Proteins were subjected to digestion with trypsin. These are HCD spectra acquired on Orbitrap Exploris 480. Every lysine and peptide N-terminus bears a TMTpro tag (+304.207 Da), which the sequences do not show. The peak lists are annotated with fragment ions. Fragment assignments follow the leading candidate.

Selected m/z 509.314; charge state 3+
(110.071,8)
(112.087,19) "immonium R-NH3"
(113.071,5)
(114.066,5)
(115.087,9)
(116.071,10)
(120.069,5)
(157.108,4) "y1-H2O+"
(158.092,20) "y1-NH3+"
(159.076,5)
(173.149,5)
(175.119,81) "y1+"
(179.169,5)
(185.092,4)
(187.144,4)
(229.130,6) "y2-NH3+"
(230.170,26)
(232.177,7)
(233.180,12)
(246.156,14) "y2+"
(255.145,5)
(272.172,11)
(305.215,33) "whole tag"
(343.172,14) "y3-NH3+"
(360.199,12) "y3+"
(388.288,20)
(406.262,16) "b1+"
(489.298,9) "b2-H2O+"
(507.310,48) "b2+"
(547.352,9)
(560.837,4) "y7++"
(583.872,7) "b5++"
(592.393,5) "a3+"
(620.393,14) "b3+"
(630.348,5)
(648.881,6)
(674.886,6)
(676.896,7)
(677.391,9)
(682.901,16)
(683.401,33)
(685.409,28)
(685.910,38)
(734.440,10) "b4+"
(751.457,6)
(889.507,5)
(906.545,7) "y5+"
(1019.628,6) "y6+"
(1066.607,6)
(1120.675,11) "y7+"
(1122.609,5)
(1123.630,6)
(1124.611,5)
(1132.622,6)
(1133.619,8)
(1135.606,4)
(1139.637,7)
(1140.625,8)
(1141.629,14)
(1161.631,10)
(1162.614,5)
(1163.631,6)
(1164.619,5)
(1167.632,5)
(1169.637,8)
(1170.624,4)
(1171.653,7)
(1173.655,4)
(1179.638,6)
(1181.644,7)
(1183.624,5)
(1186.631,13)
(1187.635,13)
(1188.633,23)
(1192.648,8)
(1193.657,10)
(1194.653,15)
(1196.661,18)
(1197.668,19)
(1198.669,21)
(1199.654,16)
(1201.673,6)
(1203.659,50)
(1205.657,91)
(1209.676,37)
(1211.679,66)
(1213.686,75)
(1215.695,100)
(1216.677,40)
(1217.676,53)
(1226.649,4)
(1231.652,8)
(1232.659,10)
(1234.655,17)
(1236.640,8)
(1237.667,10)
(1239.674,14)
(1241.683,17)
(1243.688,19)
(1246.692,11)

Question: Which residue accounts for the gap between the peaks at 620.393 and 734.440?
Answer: The spacing of 114.047 matches asparagine (N), whose residue mass is 114.043.

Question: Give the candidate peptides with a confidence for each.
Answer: {"TTINKNAR": "secure"}

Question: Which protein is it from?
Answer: Large ribosomal subunit protein eL28 (RPL28, P46779), residues 80 to 87.

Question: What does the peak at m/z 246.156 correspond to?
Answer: That's y2+ at m/z 246.156, in other words the last 2 residues (AR), charge 1+.

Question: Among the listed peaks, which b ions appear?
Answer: b1, b2, b3, b4 and b5.

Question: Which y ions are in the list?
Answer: y1, y2, y3, y5, y6 and y7.